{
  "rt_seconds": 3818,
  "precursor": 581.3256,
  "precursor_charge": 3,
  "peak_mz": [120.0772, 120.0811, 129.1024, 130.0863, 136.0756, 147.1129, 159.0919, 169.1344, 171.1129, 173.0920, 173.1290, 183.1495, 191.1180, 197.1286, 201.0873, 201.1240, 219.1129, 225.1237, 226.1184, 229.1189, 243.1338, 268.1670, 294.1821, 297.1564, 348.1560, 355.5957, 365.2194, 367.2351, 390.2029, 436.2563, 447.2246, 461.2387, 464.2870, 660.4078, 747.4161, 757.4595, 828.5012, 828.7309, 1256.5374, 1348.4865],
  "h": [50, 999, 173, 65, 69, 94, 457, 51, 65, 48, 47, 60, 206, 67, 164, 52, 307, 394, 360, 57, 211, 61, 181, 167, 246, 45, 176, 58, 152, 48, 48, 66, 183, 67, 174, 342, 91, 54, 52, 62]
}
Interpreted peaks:
120.0811 immonium F
129.1024 y1-H2O
130.0863 y1-NH3
147.1129 y1
171.1129 int(VA)
173.0920 int(AE-CO)
191.1180 int(FA-CO)
197.1286 y3^2
201.0873 int(AE)
201.1240 int(EV-CO)
219.1129 int(FA)
225.1237 b2-H2O
226.1184 int(PQ)
229.1189 int(EV)
243.1338 b2
268.1670 int(PVA)
294.1821 y2
297.1564 int(PQA)
348.1560 int(FAE)
365.2194 int(APPV)
367.2351 int(PVAV)
390.2029 b3
447.2246 int(FAEV)
461.2387 b4
464.2870 y4
660.4078 y6
757.4595 y7
828.5012 y8
Match: (+42.01)-SIFAEVPQAPPVAVFK
Conf.: almost certain
Mods: acetylation on the N-terminus | Intensity explained: 81% | Bond coverage: 10 of 15 | Precursor neutral mass: 1740.955 Da | Order not shown by the fragments: S1-I2, E5-Q8, P11-V12

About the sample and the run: Digest: trypsin. Note that the data were acquired on Q Exactive with HCD fragmentation.